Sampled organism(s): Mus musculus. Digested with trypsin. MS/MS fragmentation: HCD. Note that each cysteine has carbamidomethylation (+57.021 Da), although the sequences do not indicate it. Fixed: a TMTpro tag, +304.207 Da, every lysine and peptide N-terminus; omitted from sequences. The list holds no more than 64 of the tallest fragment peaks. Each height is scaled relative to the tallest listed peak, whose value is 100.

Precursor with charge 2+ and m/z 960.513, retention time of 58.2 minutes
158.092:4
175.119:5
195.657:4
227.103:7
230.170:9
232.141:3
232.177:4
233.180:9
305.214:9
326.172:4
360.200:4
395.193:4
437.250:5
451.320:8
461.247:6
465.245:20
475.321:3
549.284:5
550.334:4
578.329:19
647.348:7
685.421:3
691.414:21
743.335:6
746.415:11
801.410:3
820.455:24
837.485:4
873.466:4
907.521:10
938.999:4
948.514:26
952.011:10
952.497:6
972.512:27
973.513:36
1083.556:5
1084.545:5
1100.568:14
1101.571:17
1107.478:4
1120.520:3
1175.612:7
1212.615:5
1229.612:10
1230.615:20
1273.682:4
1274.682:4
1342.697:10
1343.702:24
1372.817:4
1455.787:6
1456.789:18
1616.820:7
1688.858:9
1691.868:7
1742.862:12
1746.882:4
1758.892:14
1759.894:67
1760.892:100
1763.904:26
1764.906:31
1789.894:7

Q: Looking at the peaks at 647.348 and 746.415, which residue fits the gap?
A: Here the gap is 99.067, a match for valine (V) with its residue mass of 99.068.

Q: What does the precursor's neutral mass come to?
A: Evaluating 2 × (m/z − 1.00728) gives 1919.011 Da.

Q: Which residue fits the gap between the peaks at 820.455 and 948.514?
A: The gap equals 128.059 and corresponds to glutamine (Q), which has a residue mass of 128.059.

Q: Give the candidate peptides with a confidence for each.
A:
1. CLLEQPEVSVTGAGR (confident, 99%)

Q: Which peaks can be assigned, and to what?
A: 175.119 y1, 232.141 y2, 360.200 y4, 461.247 y5, 647.348 y7, 746.415 y8, 972.512 y10, 1100.568 y11, 1229.612 y12, 1342.697 y13, 1455.787 y14, 465.245 b1, 578.329 b2, 691.414 b3, 820.455 b4, 948.514 b5, 1273.682 b8, 158.092 y1-NH3, 437.250 a1, 550.334 a2, 326.172 int. PEV, 305.214 whole tag, 1101.571 y11 13C, 1274.682 b8 13C

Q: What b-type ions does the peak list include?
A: b1, b2, b3, b4, b5 and b8.

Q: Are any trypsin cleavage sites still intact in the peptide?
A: Missed cleavages: none.

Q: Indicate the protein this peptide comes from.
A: Rab3 GTPase-activating protein catalytic subunit (Rab3gap1, Q80UJ7), residues 873 to 887.

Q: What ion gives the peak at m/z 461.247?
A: You are looking at y5 at m/z 461.247, which corresponds to the last 5 residues (TGAGR), charge 1+.